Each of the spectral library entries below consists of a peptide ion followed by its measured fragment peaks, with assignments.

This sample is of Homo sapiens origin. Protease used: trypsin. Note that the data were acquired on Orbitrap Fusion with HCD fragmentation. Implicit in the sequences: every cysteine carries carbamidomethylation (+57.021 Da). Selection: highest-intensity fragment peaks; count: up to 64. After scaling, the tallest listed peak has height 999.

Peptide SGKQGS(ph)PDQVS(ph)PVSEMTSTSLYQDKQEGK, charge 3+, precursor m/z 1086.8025
129.101 999 y1-H2O
136.075 152 imm Y
147.112 154 y1
169.132 276
171.075 135
173.465 522
173.484 178
186.122 212 y2-H2O
204.133 474 y2
217.081 246 int(SE)
238.154 142
266.148 269 int(PVS-H2O)
273.154 252 b3
284.159 166 int(PVS)
315.165 227 y3-H2O
333.176 224 y3
341.144 151 int(PDQ)
364.126 165 int(VS(ph)P)
383.203 239 b4-H2O
401.212 501 b4
443.223 130 y4-H2O
444.208 233 y4-NH3
458.232 147 b5
461.233 319 y4
498.241 173 y8^2+
509.238 193
510.228 232
527.253 650 b6-H3PO4
589.327 539 y5
598.297 173 y10^2+
601.760 125
651.298 249
692.336 131 y12^2+
700.300 126
704.351 548 y6
724.338 185
739.335 192 b8-H3PO4
742.857 163 y13^2+
764.323 166
792.348 182
814.399 128 y7-H2O
815.385 281 y7-NH3
832.405 439 y7
837.312 166 b8
867.388 253 b9-H3PO4
916.415 203 y16^2+
965.378 128 b9
966.450 247 b10-H3PO4
995.471 810 y8
997.464 139
1014.477 142 y18^2+
1014.979 215 y18^2+ 13C
1035.474 215
1049.484 123
1064.439 126 b10
1108.549 331 y9
1133.455 251 b11-H3PO4
1134.473 215
1195.589 475 y10
1296.631 300 y11
1383.659 410 y12
1484.712 330 y13
1615.742 139 y14
1616.749 155 y14 13C
Assignment confidence: near certain

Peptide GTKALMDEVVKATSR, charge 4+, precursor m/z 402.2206
102.054 85 imm E
103.108 56
104.052 387 imm M
104.570 45
110.070 125
112.086 60 imm R-NH3
120.080 433
129.101 999
134.995 67
138.104 55
143.097 62
143.116 74
145.699 58
146.645 118
146.664 679
146.674 84
155.117 77
158.091 102 y1-NH3
171.148 101
173.475 685
175.118 248 y1
180.297 79
183.111 82
193.348 86
217.080 227
219.080 93
232.154 95
241.159 114
245.076 433
247.074 93
281.666 112 y5^2+
340.196 170 b4-H2O
344.143 165 int(DEV)
347.355 99
358.206 281 b4
363.199 195 y3
414.057 96
434.233 599 y4
435.230 139
453.277 133 b5-H2O
471.291 153 b5
502.772 116 y9^2+
562.327 645 y5
661.396 323 y6
1577.396 109
Assignment confidence: near certain

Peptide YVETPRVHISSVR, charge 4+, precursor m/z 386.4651
102.054 28 imm E
110.070 197 imm H
112.050 23
112.086 20 imm R-NH3
114.888 19
116.070 28
119.048 122
120.080 36
126.674 20
129.102 48
136.075 999 imm Y
136.087 57
140.070 64
141.101 35
147.043 46
147.112 21
158.079 30
158.092 31 y1-NH3
159.112 24
167.055 23
171.076 24
171.917 21
173.466 242
173.484 72
175.118 241 y1
176.015 26
185.091 41
189.086 33
190.122 23
201.122 99 int(IS)
203.102 36
223.153 31
229.118 30 int(VE)
235.143 146 a2
237.133 41 int(VH)
254.162 31 int(PR)
256.133 29
257.159 40 y2-NH3
285.011 42
299.058 46
337.689 49
342.874 26
355.068 90
361.216 35 y3
448.249 287 y4
517.297 36 y9-NH3^2+
525.809 175 y9^2+
554.321 70
556.286 26
561.333 109 y5
576.332 66 y10^2+
583.312 43
602.332 34
631.850 46 y11-H2O^2+
640.855 81 y11^2+
702.351 35
720.379 60
797.460 53 y7
1154.411 35
1488.858 29
Assignment confidence: near certain